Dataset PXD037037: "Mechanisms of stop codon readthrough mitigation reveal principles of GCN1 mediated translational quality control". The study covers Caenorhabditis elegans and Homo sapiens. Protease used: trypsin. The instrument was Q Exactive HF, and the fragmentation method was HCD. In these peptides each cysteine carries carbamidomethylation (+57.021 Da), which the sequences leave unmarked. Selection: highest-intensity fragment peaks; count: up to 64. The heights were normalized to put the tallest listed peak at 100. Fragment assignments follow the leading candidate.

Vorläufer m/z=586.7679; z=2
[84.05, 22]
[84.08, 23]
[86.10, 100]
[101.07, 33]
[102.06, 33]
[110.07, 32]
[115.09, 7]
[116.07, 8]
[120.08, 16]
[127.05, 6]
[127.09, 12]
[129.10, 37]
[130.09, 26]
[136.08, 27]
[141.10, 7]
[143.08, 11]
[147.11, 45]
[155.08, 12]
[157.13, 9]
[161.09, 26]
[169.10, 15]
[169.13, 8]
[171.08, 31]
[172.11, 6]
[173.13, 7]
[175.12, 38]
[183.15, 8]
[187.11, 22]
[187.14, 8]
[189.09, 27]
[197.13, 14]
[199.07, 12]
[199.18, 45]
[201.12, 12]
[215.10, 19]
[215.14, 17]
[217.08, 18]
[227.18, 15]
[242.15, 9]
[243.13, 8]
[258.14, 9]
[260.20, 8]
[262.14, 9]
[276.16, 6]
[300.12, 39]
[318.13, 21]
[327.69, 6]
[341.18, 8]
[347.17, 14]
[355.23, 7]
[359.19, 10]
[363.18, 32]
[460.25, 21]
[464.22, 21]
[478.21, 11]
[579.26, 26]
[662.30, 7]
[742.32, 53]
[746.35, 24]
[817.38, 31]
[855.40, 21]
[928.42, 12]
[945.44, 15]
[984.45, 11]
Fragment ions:
y1 +R 175.12
y3 +MG 363.18
y4 +D 478.21
y5 +T 579.26
y6 +Y 742.32
y7 +I 855.40
y8 +E 984.45
b2 +TS 189.09
b3 +E 318.13
b2-18 171.08
b3-18 300.12
a2 161.09
immonium E-18 84.05
immonium L/I 86.10
immonium E 102.06
immonium Y 136.08
Shortlist:
  TSEIYTDMGR: 99%
Modified residues: none
Elemental formula: C48H77N13O19S
Calculated mass: 1171.5179 Da
Share of listed intensity explained: 41%
Cleavages seen: 7 of 9
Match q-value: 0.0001
Protein match: Alpha-soluble NSF attachment protein (snap-1, Q18921)
Residues: 106-115
Species: Caenorhabditis elegans
Precursor neutral mass: 1171.521 Da
Order taken from the database: T1-S2, M8-G9